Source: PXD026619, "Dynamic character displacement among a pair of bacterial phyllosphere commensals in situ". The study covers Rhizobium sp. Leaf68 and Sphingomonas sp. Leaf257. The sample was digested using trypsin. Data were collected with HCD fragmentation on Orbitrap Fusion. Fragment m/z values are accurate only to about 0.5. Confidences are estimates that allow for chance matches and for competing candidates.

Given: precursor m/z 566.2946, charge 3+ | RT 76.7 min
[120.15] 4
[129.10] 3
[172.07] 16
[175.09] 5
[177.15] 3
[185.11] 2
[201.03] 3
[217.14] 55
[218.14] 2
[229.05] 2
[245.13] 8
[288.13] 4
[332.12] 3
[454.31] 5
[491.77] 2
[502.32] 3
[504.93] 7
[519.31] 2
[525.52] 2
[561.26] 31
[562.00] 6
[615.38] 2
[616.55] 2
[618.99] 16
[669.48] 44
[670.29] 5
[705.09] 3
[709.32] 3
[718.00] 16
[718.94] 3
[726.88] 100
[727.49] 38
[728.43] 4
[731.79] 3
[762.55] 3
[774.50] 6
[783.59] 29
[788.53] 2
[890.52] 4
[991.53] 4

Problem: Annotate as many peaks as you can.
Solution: 175.09 y1 | 519.31 y4 | 454.31 y8(2+) | 504.93 y9(2+) | 561.26 y10(2+) | 618.99 y11(2+) | 669.48 y12(2+) | 726.88 y13(2+) | 783.59 y14(2+) | 245.13 b2 | 502.32 y4-17 | 615.38 y5-17 | 991.53 y9-17 | 718.00 y13-18(2+) | 217.14 a2 | 332.12 a3 | 120.15 imm. F

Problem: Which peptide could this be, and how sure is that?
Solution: MIDTDLTGAFLTSRR
Probability: 0.99

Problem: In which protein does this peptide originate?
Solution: SDR family oxidoreductase (N4G62_12520, A0ABU5LSE0, Sphingomonas sanguinis), residues 109 to 123.

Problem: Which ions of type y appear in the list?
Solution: y1, y4, y8, y9, y10, y11, y12, y13 and y14.

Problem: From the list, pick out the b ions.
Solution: b2.